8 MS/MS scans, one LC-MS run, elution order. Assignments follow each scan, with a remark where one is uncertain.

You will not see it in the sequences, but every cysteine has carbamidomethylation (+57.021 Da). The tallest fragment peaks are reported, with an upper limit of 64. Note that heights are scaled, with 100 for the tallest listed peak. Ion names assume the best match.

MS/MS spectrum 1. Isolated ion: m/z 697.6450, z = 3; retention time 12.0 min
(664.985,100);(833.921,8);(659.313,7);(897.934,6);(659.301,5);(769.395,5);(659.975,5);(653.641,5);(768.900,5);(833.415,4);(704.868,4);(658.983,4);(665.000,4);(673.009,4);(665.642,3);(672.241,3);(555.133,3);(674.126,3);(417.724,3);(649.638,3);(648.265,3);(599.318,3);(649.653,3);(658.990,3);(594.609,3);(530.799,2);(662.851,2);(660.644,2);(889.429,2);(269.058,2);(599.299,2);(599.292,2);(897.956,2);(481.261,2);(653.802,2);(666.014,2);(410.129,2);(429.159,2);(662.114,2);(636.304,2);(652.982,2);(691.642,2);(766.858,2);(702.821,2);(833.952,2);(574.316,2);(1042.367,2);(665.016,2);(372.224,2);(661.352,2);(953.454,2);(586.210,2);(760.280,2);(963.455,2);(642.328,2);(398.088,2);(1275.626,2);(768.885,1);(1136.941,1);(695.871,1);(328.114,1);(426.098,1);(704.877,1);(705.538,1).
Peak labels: 481.26 y8++ | 530.80 y9++ | 574.32 y10++ | 661.35 y12++ | 704.87 y13++ | 768.90 y14++ | 833.42 y15++ | 897.93 y16++ | 426.10 b3 | 555.13 b4 | 695.87 y13-H2O++ | 889.43 y16-NH3++ | 953.45 y17-H2O++ | 328.11 b3-H3PO4 | 672.24 b6-H3PO4 | 269.06 a2 | 398.09 a3 | 664.99 precursor-H3PO4+++ | 691.64 precursor-H2O+++ | 372.22 internal KKD | 769.40 y14++ 13C | 833.92 y15++ 13C
Proposed peptides: {"S[Phospho]EEEQSSSSVKKDETNVK": "90%"}
Modifications: phosphorylation on S1
Molecular formula: C80H136N23O40P
Precursor mass error: +3.8 ppm
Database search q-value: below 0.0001

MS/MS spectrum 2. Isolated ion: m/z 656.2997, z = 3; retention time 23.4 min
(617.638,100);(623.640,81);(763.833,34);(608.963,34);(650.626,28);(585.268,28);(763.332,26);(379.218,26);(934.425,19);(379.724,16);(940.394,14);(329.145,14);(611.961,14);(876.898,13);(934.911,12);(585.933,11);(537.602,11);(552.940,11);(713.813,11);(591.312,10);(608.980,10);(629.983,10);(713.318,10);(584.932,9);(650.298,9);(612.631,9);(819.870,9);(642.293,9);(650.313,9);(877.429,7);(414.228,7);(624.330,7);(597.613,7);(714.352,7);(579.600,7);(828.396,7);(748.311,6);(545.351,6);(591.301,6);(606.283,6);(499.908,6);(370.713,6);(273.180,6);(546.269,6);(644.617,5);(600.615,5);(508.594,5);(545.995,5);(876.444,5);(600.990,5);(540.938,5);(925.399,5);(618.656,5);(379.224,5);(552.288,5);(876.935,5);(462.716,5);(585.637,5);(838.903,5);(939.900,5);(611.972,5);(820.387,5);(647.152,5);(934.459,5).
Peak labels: 545.35 y4 | 273.18 y4++ | 379.22 y6++ | 462.72 y7++ | 591.30 y9++ | 763.33 y11++ | 819.87 y12++ | 876.90 y13++ | 584.93 y13+++ | 934.43 y14++ | 329.15 b3 | 370.71 y6-NH3++ | 714.35 y11-H3PO4++ | 925.40 b7-NH3 | 713.32 b12-H3PO4++ | 623.64 precursor-H3PO4+++ | 650.30 precursor-H2O+++ | 650.63 precursor-NH3+++ | 713.81 b12-H3PO4++ 13C | 763.83 y11++ 13C
Proposed peptides: {"VDNLTY[Phospho]RTS[Phospho]PDTLRR": "75%", "VDNLTYRT[Phospho]S[Phospho]PDTLRR": "10%", "VDNLT[Phospho]YRTS[Phospho]PDTLRR": "5%"}
Positional isomers that this scan does not fully resolve.

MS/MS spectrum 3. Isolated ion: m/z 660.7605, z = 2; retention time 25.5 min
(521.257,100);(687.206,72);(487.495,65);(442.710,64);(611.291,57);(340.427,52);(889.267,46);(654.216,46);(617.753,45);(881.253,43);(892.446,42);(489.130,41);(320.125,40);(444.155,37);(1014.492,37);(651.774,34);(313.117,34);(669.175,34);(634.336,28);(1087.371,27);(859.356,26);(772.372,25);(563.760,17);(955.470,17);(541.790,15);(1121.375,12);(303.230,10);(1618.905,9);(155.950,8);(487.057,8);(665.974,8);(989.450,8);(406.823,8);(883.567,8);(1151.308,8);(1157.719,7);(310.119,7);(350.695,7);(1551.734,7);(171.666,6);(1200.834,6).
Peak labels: 521.26 y5 | 634.34 y6 | 444.16 b3 | 1087.37 b8 | 859.36 y7-H2O | 669.18 b4-H2O
Proposed peptides: {"SIY[Phospho]Y[Phospho]ITGESK": "80%", "S[Phospho]IYY[Phospho]ITGESK": "10%"}
Positional isomers that this scan does not fully resolve.

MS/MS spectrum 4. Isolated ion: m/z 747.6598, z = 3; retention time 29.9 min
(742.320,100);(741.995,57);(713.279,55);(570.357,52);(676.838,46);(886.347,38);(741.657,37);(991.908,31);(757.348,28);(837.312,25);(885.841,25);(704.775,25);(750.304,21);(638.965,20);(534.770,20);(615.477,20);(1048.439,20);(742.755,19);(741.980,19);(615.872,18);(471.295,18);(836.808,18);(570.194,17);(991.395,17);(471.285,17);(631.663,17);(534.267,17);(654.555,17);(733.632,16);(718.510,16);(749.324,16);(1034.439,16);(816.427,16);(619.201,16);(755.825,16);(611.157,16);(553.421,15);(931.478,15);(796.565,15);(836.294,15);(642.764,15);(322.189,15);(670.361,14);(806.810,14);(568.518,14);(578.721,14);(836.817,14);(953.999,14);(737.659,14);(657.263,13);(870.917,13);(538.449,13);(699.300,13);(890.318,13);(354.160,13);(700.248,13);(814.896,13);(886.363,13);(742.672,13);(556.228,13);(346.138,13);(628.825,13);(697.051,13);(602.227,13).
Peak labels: 471.30 y4 | 570.36 y5 | 816.43 y7 | 534.27 y9++ | 676.84 y12++ | 870.92 y15++ | 713.28 b11++ | 885.84 b14++ | 991.40 b16++ | 1048.44 y17-NH3++ | 578.72 b9-H2O++ | 704.78 b11-NH3++ | 741.66 precursor-H2O+++ | 741.98 precursor-NH3+++ | 534.77 y9++ 13C | 742.00 precursor-H2O+++ 13C | 886.35 b14++ 13C
Proposed peptides: {"KY[Phospho]EDICPSTHNMDVPNIK": "90%"}
Modifications: phosphorylation on Y2
Molecular formula: C92H146N25O34PS2
Precursor mass error: -3.0 ppm
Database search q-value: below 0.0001

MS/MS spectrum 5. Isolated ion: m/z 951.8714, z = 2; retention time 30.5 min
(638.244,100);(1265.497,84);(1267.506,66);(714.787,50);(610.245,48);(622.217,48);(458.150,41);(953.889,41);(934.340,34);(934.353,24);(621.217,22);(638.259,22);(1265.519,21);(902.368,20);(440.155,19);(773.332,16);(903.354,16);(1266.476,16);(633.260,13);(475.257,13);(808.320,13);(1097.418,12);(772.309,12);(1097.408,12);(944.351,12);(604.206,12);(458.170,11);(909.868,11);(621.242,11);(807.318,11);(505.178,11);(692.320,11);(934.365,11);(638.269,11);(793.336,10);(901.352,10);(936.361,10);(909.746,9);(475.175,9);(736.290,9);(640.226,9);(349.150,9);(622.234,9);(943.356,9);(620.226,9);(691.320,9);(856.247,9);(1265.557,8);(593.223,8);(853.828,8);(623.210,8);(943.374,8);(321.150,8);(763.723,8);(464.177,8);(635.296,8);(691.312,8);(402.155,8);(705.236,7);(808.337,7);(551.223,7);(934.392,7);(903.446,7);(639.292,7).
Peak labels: 691.31 y5 | 934.34 y6 | 1097.41 y7 | 1265.50 y9 | 633.26 y9++ | 714.79 y10++ | 807.32 y12++ | 475.18 b5 | 638.24 b6 | 458.15 b5-NH3 | 620.23 b6-H2O | 621.22 b6-NH3 | 610.25 a6 | 943.36 precursor-NH3++ | 349.15 internal ANY | 464.18 internal DANY
Proposed peptides: {"SSDANYPAYY[Phospho]ESWNR": "85%"}
Modifications: phosphorylation on Y10
Molecular formula: C81H108N21O31P
Precursor mass error: +1.3 ppm
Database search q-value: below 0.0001

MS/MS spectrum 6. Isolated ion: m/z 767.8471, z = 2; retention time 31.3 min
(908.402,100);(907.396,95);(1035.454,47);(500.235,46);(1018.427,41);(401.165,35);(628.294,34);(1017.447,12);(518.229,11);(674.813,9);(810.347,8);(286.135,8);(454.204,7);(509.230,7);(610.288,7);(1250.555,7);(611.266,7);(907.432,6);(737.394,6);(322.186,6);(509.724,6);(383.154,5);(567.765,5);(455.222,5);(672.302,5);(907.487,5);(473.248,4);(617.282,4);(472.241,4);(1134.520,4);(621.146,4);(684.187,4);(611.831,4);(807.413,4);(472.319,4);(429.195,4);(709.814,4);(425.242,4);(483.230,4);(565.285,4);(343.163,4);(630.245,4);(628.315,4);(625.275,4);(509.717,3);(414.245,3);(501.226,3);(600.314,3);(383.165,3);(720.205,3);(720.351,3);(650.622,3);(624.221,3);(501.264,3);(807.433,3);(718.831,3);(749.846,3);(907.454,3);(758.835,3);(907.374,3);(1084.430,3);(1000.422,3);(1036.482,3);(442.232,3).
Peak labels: 810.35 y6 | 907.40 y7 | 454.20 y7++ | 1035.45 y8 | 518.23 y8++ | 1134.52 y9 | 567.77 y9++ | 625.28 y10++ | 674.81 y11++ | 286.14 b3 | 401.17 b4 | 500.24 b5 | 628.29 b6 | 1017.45 y8-H2O | 1018.43 y8-NH3 | 509.23 y8-H2O++ | 509.72 y8-NH3++ | 383.15 b4-H2O | 610.29 b6-H2O | 611.27 b6-NH3 | 472.24 a5 | 758.84 precursor-H2O++ | 343.16 internal DVQ | 429.20 internal DVDV | 442.23 internal VDVQ
Proposed peptides: {"ADVDVQPY[Phospho]AFTTK": "99%"}
Modifications: phosphorylation on Y8
Molecular formula: C66H100N15O25P
Precursor mass error: +2.9 ppm
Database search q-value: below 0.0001

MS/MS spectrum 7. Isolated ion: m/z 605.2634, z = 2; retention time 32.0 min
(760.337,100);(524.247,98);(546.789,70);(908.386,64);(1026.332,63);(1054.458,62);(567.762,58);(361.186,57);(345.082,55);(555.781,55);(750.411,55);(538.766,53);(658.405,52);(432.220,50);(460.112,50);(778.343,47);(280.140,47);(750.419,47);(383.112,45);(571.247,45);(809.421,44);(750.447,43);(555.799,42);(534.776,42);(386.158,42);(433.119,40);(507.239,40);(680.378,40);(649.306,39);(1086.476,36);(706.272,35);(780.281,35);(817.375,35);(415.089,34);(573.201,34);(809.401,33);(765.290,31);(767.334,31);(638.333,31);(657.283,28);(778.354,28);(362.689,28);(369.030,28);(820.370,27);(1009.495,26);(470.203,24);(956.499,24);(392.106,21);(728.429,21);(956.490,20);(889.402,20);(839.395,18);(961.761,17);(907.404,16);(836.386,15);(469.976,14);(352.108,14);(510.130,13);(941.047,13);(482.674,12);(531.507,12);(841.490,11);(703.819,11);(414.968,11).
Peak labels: 361.19 y3 | 524.25 y4 | 750.41 y6 | 460.11 b3 | 573.20 b4
Proposed peptides: {"DTY[Phospho]LLYEGR": "80%", "DT[Phospho]YLLYEGR": "10%"}
Positional isomers that this scan does not fully resolve.

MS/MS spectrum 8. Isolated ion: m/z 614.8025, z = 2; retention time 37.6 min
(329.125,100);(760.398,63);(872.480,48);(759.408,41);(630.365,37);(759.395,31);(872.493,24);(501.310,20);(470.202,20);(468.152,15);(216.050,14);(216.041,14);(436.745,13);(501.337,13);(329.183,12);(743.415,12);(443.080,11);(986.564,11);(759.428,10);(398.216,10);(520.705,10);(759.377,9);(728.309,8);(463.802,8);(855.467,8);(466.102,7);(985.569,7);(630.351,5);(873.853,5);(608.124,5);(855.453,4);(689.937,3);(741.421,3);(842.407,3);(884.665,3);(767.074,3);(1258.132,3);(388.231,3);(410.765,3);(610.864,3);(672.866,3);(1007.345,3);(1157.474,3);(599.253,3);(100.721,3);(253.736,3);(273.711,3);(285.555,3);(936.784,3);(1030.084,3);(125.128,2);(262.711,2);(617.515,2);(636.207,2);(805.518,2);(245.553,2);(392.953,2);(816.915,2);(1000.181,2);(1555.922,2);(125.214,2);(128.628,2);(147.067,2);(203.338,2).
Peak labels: 388.23 y3 | 501.31 y4 | 630.35 y5 | 759.40 y6 | 872.48 y7 | 436.75 y7++ | 985.57 y8 | 470.20 b3 | 599.25 b4 | 855.45 y7-NH3 | 216.04 a1 | 329.13 a2
Proposed peptides: {"Y[Phospho]IIEELNVR": "99%"}
Modifications: phosphorylation on Y1
Molecular formula: C52H86N13O19P
Precursor mass error: +0.3 ppm
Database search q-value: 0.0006

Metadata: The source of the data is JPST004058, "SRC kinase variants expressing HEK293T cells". The sample material stems from Homo sapiens. The sample: strain: HEK293T; material: cell lysate; extract: TiO2 phosphopeptide enrichment. enzyme=trypsin.